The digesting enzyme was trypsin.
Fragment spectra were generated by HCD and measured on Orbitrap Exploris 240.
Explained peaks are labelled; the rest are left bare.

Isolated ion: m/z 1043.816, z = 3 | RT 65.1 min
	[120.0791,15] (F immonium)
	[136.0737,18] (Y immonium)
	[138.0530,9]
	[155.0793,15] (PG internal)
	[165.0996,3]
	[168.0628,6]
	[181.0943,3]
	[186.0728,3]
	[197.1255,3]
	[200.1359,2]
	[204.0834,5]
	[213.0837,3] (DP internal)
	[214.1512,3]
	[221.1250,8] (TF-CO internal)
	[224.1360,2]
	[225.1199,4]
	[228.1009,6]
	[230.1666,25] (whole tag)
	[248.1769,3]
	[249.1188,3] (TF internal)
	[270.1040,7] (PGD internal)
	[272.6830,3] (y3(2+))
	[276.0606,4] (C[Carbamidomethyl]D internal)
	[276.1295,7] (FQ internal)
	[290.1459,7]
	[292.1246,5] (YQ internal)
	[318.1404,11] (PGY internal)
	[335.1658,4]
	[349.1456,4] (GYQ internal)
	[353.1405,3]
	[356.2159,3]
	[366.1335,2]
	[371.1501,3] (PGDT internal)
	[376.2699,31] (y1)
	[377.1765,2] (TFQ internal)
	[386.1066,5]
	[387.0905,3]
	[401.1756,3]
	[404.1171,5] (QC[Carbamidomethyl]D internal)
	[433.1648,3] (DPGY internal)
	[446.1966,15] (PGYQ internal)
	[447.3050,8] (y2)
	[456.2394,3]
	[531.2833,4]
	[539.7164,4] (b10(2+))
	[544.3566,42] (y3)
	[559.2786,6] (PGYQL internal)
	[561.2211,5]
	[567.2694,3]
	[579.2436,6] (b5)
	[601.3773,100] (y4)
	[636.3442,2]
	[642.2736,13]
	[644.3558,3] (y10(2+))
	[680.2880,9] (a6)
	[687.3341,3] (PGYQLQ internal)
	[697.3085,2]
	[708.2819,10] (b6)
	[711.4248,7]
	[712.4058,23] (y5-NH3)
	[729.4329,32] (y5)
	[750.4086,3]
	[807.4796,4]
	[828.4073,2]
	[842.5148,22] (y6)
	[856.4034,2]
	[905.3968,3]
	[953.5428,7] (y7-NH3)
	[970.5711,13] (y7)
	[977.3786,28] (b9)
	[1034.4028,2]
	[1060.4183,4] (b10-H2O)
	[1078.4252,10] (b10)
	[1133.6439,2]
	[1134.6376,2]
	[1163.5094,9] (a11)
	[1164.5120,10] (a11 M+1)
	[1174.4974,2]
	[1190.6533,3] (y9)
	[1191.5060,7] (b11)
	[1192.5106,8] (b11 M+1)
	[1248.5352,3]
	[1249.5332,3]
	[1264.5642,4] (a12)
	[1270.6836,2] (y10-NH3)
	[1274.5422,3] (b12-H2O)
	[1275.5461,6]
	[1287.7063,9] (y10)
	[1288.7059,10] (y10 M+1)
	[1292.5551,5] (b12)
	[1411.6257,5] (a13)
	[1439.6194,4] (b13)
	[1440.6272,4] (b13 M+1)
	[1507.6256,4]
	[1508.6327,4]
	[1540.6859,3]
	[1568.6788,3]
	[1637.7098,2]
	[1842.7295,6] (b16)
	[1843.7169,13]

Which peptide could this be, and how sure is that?
YGDSREPGDTITFQC[Carbamidomethyl]DPGYQLQGPAK[TMT6plex]
Match confidence: very strong
Other possibilities: n/a

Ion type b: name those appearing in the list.
b5, b6, b9, b10, b11, b12, b13 and b16.

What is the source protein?
CUB and sushi domain-containing protein 1 (Csmd1, Q923L3), residues 1403 to 1428.

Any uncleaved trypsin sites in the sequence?
The chain stayed uncut after R5, which makes 1.

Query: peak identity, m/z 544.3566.
m/z 544.3566 = y3; the last 3 residues (PAK), charge 1+.